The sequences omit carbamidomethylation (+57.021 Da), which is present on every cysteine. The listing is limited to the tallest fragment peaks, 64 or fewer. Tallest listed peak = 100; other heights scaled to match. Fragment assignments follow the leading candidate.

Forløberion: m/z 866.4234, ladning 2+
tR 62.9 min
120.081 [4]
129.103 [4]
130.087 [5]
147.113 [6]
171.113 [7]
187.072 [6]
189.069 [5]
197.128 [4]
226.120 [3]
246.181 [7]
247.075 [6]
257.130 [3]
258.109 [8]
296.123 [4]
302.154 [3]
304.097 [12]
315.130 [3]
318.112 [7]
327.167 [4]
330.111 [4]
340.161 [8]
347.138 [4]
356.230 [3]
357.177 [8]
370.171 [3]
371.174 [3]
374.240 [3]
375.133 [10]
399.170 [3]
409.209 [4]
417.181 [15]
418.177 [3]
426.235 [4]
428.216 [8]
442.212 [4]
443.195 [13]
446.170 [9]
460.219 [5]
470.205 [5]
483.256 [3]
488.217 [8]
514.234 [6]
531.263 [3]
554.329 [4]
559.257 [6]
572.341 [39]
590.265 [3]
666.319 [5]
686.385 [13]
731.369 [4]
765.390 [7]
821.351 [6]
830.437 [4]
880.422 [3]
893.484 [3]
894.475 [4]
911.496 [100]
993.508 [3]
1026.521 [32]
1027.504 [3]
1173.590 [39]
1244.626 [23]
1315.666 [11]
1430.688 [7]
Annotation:
y1 +K	147.113
y2 +V	246.181
y3 +Q	374.240
y5 +PT	572.341
y6 +N	686.385
y8 +PQ	911.496
y9 +D	1026.521
y10 +F	1173.590
y11 +A	1244.626
y12 +A	1315.666
y13 +D	1430.688
b2 +LG	171.113
b3 +M	302.154
b4 +D	417.181
b5 +A	488.217
b6 +A	559.257
b8 +FD	821.351
y1-H2O	129.103
y1-NH3	130.087
y3-H2O	356.230
y5-H2O	554.329
y8-H2O	893.484
y8-NH3	894.475
b4-H2O	399.170
b5-H2O	470.205
a6	531.263
internal DA	187.072
internal GM	189.069
internal PQ	226.120
internal MD	247.075
internal DAA	258.109
internal GMD	304.097
internal MDA	318.112
internal PTQ	327.167
internal PQN	340.161
internal GMDA	375.133
internal PTQV	426.235
internal PQNPTQ	666.319
imm F	120.081
Best match: LGMDAAFDPQNPTQVK
Chance of being right: 99%
Other candidates: none
Modified residues: none | Molecular formula: C75H118N20O25S | Matched intensity: 79% | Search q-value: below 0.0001 | Measured neutral mass: 1730.832 Da | Residues whose order the peaks leave open: L1-G2, P9-Q10, P12-T13

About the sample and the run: organism=Microbacterium sp. Sample conditions: strain: HG3. Proteins were cut into peptides with trypsin. Note that the instrument was Q Exactive HF.